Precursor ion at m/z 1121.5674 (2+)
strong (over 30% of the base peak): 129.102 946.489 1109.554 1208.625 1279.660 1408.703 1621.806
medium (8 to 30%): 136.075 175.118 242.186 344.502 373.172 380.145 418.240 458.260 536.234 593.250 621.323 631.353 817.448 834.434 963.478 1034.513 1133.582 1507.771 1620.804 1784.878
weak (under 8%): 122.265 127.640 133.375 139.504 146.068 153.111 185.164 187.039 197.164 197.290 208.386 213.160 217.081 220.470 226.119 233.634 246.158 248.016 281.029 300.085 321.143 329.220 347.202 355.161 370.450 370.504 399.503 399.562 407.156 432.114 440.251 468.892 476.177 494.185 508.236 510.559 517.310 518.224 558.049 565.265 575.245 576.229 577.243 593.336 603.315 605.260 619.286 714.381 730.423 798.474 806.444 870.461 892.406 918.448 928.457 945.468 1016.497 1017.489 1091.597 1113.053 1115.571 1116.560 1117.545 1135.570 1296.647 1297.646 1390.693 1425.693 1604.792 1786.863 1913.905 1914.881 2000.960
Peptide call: LKSEYNVEAVYESVNVATAR [98%]
PTMs: none
Calculated monoisotopic mass: 2241.1277 Da
Precursor mass error: -3.3 ppm
Backbone bonds with an ion: 18 of 19
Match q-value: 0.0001
Protein: Peptide chain release factor 3 (prfC, P0A7I6)
Residues whose order the peaks leave open: L1-K2
Annotation: 136.075 -> immonium Y, 175.118 -> y1+, 217.081 -> internal SE, 242.186 -> b2+, 246.158 -> y2+, 329.220 -> b3+, 347.202 -> y3+, 380.145 -> internal SEY, 407.156 -> internal EYN, 418.240 -> y4+, 440.251 -> b4-H2O+, 458.260 -> b4+, 494.185 -> internal SEYN, 508.236 -> internal KSEY, 517.310 -> y5+, 603.315 -> b5-H2O+, 621.323 -> b5+, 631.353 -> y6+, 730.423 -> y7+, 806.444 -> a7+, 817.448 -> y8+, 834.434 -> b7+, 945.468 -> b8-H2O+, 946.489 -> y9+, 963.478 -> b8+, 1016.497 -> b9-H2O+, 1017.489 -> b9-NH3+, 1034.513 -> b9+, 1109.554 -> y10+, 1113.053 -> precursor-NH3++, 1115.571 -> b10-H2O+, 1116.560 -> b10-NH3+, 1133.582 -> b10+, 1208.625 -> y11+, 1279.660 -> y12+, 1296.647 -> b11+, 1297.646 -> b11+ M+1, 1390.693 -> y13-H2O+, 1408.703 -> y13+, 1425.693 -> b12+, 1507.771 -> y14+, 1604.792 -> y15-NH3+, 1621.806 -> y15+, 1784.878 -> y16+, 1913.905 -> y17+, 2000.960 -> y18+

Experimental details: Sample details: material: cell-free expression reaction (PURE system); time: 16 h at 37 °C; extract: tryptic digest. The protease here was trypsin. Acquisition instrument: Q Exactive.